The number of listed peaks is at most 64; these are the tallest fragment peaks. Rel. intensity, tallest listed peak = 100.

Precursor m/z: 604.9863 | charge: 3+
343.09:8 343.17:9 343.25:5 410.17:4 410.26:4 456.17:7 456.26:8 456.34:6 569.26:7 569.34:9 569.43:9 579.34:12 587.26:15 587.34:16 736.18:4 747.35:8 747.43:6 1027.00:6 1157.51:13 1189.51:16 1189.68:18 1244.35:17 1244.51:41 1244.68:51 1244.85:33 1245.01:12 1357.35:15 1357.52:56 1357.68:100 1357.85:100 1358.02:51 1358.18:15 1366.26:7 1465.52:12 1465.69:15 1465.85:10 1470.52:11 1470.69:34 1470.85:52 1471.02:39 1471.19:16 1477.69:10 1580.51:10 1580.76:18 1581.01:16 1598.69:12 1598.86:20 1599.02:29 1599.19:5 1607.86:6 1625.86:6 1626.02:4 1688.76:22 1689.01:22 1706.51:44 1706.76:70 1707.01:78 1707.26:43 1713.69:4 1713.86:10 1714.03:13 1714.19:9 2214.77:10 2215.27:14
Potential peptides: {"VDQIISNSPELADQKR": 0.35}
Observed mass: 1811.937 Da
Interpreted peaks:
343.09 8 ?
343.17 9 b3
343.25 5 ?
410.17 4 ?
410.26 4 ?
456.17 7 ?
456.26 8 b4
456.34 6 ?
569.26 7 ?
569.34 9 b5
569.43 9 ?
579.34 12 y10²⁺
587.26 15 ?
587.34 16 ?
736.18 4 y13²⁺
747.35 8 b14-H2O²⁺ or b14-NH3²⁺
747.43 6 ?
1027.00 6 ?
1157.51 13 y10
1189.51 16 ?
1189.68 18 ?
1244.35 17 ?
1244.51 41 ?
1244.68 51 y11
1244.85 33 ?
1245.01 12 ?
1357.35 15 ?
1357.52 56 ?
1357.68 100 ?
1357.85 100 y12
1358.02 51 ?
1358.18 15 ?
1366.26 7 ?
1465.52 12 ?
1465.69 15 ?
1465.85 10 ?
1470.52 11 ?
1470.69 34 ?
1470.85 52 y13
1471.02 39 ?
1471.19 16 ?
1477.69 10 ?
1580.51 10 ?
1580.76 18 ?
1581.01 16 ?
1598.69 12 ?
1598.86 20 ?
1599.02 29 y14
1599.19 5 ?
1607.86 6 ?
1625.86 6 ?
1626.02 4 ?
1688.76 22 ?
1689.01 22 ?
1706.51 44 ?
1706.76 70 ?
1707.01 78 ?
1707.26 43 ?
1713.69 4 ?
1713.86 10 ?
1714.03 13 y15
1714.19 9 ?
2214.77 10 ?
2215.27 14 ?

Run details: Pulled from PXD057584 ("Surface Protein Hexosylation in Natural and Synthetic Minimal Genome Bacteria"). The study's record names Mycoplasmoides genitalium G37 and Mycoplasma mycoides subsp. capri str. GM12. Recorded for this sample: strain: JCVI-Syn3A; material: membrane-enriched cell fraction; genotype: synthetic minimal genome; medium: SP4 medium with 3 mg/mL maltose; time: stationary phase; extract: trypsin/Lys-C digest, C18 cleanup. Protein cleavage by trypsin. Instrument of acquisition: LTQ Orbitrap Velos Pro. Fragments were measured at unit resolution, so match them within 0.5 m/z.